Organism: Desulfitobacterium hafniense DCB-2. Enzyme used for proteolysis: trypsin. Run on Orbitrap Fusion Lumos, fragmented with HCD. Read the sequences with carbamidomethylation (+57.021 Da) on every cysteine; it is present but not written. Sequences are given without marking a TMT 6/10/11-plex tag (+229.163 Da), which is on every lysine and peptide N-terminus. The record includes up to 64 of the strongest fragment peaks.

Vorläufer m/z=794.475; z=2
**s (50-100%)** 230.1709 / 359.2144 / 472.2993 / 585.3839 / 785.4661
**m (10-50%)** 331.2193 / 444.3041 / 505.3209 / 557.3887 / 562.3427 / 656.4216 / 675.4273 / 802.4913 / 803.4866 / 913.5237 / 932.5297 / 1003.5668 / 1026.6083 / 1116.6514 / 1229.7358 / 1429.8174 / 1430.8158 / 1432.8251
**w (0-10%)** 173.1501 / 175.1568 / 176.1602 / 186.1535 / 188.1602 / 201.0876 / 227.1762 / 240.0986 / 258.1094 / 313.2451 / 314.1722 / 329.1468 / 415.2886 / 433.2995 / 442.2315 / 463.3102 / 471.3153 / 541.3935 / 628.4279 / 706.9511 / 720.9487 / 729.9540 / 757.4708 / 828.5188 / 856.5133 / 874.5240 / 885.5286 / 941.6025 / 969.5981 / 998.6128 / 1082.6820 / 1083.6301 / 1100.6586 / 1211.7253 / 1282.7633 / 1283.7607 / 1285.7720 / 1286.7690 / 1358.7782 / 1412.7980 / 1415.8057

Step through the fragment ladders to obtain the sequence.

Precursor (2+) at m/z 794.475: neutral mass 1586.935 Da.

Here is the y series, read from the C-terminus and starting from water plus a proton (19.018):
y2 505.3209: +486.3031 = tentatively E + K(+229.16), order unknown
y3 562.3427: +57.0218 = G
y4 675.4273: +113.0846 = L/I
y5 803.4866: +128.0593 = Q
y6 932.5297: +129.0431 = E
y7 1003.5668: +71.0371 = A
y8 1116.6514: +113.0846 = L/I
y9 1229.7358: +113.0844 = L/I
Whole peptide (MH+) minus the last y ion: 358.21 = E with the terminal +229.16

b ions read from the N-terminal end; the starting point is a proton (1.007):
b1 359.2144: +358.2071 = E with the terminal +229.16
b2 472.2993: +113.0849 = L/I
b3 585.3839: +113.0846 = L/I
b4 656.4216: +71.0377 = A
b5 785.4661: +129.0445 = E
b6 913.5237: +128.0576 = Q
b7 1026.6083: +113.0846 = L/I
b8 1083.6301: +57.0218 = G
Remaining mass between the last b ion and MH+ - H2O: 486.30 = tentatively E + K(+229.16), order unknown

These singly charged ions give only part of the sequence: ELLAEQLG[486.3031 Da]. Mass does not tell L from I, so L stands for either.

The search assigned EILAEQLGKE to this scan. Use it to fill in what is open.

The gap of 486.3031 is K[TMT6plex]E, calculated 486.300.
The peptide's calculated mass is 1586.929 Da.

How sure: very high
Ions assigned: 201.0876 [int(AE)] | 227.1762 [int(IL)] | 230.1709 [whole tag] | 240.0986 [int(EQ-H2O)] | 258.1094 [int(EQ)] | 314.1722 [int(LAE)] | 329.1468 [int(AEQ)] | 331.2193 [a1] | 359.2144 [b1] | 415.2886 [int(GK)] | 442.2315 [int(LAEQ)] | 444.3041 [a2] | 472.2993 [b2] | 505.3209 [y2] | 557.3887 [a3] | 562.3427 [y3] | 585.3839 [b3] | 628.4279 [a4] | 656.4216 [b4] | 675.4273 [y4] | 720.9487 [b9 2+] | 757.4708 [a5] | 785.4661 [b5] | 803.4866 [y5] | 885.5286 [a6] | 913.5237 [b6] | 932.5297 [y6] | 998.6128 [a7] | 1003.5668 [y7] | 1026.6083 [b7] | 1083.6301 [b8] | 1116.6514 [y8] | 1211.7253 [y9-H2O] | 1229.7358 [y9]